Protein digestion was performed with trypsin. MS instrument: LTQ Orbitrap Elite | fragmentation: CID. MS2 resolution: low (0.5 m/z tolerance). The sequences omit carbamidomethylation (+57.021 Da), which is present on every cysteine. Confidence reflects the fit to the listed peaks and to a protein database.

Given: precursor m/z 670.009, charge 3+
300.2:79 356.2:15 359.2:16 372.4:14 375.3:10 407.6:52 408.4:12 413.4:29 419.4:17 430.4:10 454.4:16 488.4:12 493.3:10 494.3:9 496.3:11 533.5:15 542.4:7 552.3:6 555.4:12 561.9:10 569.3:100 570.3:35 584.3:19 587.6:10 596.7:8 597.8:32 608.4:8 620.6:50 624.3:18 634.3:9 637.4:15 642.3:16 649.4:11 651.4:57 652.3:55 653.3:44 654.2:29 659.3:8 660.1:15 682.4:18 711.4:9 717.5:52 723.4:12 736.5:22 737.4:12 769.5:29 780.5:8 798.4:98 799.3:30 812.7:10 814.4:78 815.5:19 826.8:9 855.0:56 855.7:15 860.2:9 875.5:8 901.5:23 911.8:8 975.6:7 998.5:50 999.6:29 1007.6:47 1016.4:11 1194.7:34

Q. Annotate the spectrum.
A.
533.5  y5
620.6  y6
717.5  y7
359.2  y7^2
814.4  y8
901.5  y9
998.5  y10
798.4  y16^2
855.0  y17^2
911.8  y18^2
608.4  y18^3
300.2  b3
413.4  b4
1194.7  b12
597.8  b12^2
637.4  b13-H2O^2
815.5  y8 M+1
999.6  y10 M+1

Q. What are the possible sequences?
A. DALLGSNPNKPSPPSSPSSR (prob. 0.99)

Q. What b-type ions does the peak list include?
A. b3, b4 and b12.